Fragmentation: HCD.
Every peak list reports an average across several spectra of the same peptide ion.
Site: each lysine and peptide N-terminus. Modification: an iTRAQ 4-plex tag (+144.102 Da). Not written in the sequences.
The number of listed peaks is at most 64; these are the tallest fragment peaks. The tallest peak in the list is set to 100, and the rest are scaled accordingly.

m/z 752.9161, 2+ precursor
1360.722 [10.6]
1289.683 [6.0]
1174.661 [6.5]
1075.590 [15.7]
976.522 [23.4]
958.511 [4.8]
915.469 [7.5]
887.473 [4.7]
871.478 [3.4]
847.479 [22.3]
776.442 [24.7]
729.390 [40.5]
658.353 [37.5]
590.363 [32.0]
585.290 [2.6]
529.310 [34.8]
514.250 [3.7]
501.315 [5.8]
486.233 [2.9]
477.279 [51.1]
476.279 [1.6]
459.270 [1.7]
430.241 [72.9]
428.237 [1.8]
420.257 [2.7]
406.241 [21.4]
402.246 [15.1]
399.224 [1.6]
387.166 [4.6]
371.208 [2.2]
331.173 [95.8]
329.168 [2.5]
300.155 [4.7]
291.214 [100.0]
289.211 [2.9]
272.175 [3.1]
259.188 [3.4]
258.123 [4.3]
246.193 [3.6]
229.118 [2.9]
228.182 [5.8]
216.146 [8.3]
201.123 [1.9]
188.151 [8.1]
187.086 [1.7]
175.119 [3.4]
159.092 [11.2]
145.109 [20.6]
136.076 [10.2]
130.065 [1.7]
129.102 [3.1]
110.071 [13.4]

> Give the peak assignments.
291.214 is y1; 406.241 is y2; 477.279 is y3; 590.363 is y4; 776.442 is y5; 847.479 is y6; 976.522 is y7; 1075.590 is y8; 1174.661 is y9; 1289.683 is y10; 216.146 is b1; 331.173 is b2; 430.241 is b3; 529.310 is b4; 658.353 is b5; 729.390 is b6; 915.469 is b7; 459.270 is y3-18; 958.511 is y7-18; 188.151 is a1; 402.246 is a3; 501.315 is a4; 887.473 is a7; 201.123 is int(VE-28); 229.118 is int(VE); 258.123 is int(AW); 300.155 is int(VEA); 371.208 is int(AWI); 387.166 is int(EAW); 399.224 is int(VVEA); 486.233 is int(VEAW); 159.092 is Imm-W; 145.109 is intact tag

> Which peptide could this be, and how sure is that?
1. ADVVEAWIADK, 99%

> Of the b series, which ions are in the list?
b1, b2, b3, b4, b5, b6 and b7.